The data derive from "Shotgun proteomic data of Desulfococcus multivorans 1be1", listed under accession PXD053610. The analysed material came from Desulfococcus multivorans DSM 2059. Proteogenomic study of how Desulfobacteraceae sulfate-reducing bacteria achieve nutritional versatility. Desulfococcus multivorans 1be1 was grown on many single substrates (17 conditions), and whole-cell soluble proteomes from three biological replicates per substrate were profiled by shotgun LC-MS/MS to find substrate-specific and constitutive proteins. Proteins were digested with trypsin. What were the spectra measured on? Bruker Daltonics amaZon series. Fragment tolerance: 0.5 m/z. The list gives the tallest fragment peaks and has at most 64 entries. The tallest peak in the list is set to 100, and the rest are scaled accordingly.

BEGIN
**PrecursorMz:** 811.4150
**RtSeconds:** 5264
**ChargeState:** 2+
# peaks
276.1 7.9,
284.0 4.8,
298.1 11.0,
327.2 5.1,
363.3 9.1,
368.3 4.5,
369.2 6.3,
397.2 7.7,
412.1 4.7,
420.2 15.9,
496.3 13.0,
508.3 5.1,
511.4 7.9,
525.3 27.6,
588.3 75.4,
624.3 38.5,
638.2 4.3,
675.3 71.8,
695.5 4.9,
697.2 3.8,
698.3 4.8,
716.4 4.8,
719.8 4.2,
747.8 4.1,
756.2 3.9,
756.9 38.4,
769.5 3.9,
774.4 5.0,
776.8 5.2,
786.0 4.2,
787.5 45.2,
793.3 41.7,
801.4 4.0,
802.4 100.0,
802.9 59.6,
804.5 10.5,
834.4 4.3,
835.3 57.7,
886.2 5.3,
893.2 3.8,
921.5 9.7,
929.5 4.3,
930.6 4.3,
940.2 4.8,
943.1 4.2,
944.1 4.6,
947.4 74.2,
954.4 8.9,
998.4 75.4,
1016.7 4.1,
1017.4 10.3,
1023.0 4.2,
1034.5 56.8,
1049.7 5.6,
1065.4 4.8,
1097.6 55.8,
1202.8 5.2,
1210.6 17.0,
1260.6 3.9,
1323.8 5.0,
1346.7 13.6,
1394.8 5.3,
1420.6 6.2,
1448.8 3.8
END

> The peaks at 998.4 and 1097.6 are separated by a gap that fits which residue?
Peak-to-peak difference 99.2; matches valine (V), residue mass 99.1.

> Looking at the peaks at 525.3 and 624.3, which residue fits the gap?
The gap equals 99.0 and corresponds to valine (V), which has a residue mass of 99.1.

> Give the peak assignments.
  276.1 y2 +TR
  363.3 y3 +S
  420.2 y4 +G
  588.3 y6 +PA
  675.3 y7 +S
  835.3 y8 +C[Carbamidomethyl]
  998.4 y9 +Y
  1097.6 y10 +V
  1210.6 y11 +I
  1394.8 y13 +AL
  412.1 b4
  525.3 b5 +I
  624.3 b6 +V
  787.5 b7 +Y
  947.4 b8 +C[Carbamidomethyl]
  1034.5 b9 +S
  1346.7 b13
  508.3 b5-NH3
  769.5 b7-H2O
  929.5 b8-H2O
  930.6 b8-NH3
  1017.4 b9-NH3
  802.4 prec-H2O++

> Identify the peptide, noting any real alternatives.
VQALIVYC[Carbamidomethyl]SPAGSTR
Estimated confidence: 0.99

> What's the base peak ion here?
The peak at m/z 802.4 is prec-H2O++: the whole peptide after loss of water.